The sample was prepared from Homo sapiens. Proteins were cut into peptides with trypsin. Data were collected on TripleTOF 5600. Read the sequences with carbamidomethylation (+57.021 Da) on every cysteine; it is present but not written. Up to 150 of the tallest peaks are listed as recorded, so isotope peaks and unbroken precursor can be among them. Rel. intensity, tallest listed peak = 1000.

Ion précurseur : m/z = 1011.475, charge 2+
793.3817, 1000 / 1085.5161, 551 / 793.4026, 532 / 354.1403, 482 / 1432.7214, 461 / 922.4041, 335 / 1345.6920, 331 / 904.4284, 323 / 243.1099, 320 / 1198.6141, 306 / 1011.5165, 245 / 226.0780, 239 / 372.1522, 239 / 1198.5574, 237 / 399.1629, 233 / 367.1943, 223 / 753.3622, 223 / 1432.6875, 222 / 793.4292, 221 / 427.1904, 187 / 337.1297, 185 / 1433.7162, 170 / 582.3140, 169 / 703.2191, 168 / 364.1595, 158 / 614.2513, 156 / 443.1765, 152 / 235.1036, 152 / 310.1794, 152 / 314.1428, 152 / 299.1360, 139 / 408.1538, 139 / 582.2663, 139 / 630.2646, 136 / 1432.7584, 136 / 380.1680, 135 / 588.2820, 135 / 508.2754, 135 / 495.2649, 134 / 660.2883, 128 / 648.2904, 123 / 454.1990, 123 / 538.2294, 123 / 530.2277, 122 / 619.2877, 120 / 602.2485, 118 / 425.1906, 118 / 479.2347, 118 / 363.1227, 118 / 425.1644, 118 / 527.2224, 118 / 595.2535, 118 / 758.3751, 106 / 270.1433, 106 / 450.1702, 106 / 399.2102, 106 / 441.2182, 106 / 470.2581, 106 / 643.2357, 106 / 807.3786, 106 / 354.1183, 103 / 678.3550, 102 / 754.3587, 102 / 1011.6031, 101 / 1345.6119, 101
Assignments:
310.1794: y2
367.1943: y3
495.2649: y4
793.3817: y7
1198.5574: y10
1432.6875: y12
372.1522: b3
904.4284: y8-H2O
226.0780: b2-H2O
354.1403: b3-H2O
299.1360: int(PNS)
Peptide candidates:
1. ENQAFSFLYEPNSQGYK (probable)
Mods: none
Formula: C92H128N22O30
Intensity explained: 27%
Protein match: SURP and G-patch domain-containing protein 1 (SUGP1, Q8IWZ8)
Protein positions: 291-307
Precursor neutral mass: 2020.935 Da